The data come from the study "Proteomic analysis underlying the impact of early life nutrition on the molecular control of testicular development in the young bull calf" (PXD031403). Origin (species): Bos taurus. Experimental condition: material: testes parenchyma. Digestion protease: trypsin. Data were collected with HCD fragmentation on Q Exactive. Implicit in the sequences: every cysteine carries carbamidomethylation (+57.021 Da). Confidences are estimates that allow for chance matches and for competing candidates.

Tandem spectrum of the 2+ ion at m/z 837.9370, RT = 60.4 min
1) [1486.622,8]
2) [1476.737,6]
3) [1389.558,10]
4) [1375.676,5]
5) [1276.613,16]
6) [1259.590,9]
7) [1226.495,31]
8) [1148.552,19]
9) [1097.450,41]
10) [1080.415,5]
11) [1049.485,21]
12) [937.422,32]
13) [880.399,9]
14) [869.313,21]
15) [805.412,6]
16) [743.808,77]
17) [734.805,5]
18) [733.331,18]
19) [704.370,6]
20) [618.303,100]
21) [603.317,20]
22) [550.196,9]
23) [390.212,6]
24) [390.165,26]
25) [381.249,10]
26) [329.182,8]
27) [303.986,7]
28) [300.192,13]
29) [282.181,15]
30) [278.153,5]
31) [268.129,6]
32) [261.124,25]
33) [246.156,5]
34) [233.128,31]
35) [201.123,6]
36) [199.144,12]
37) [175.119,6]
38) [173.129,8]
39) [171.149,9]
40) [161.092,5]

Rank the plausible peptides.
VVTVQVDETTPVEMK, 0.99

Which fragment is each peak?
y3-NH3+	390.165
y2-NH3+	261.124
y9+	1049.485
y5+	603.317
y10+	1148.552
y11+	1276.613
b3-H2O+	282.181
b3+	300.192
b2+	199.144
b4-H2O+	381.249
a2+	171.149
y11-NH3+	1259.590
TVQ internal	329.182
y6+	704.370
y7+	805.412
y13+	1476.737
y2+	278.153
y12+	1375.676
Probable co-eluting peptide: TSPYECGFDPMGSAR (2+, m/z 837.85): y1+ 175.119, y2+ 246.156, y4+ 390.212, y6+ 618.303, y7+ 733.331, y8+ 880.399, y9+ 937.422, y10+ 1097.450, y11+ 1226.495, y12+ 1389.558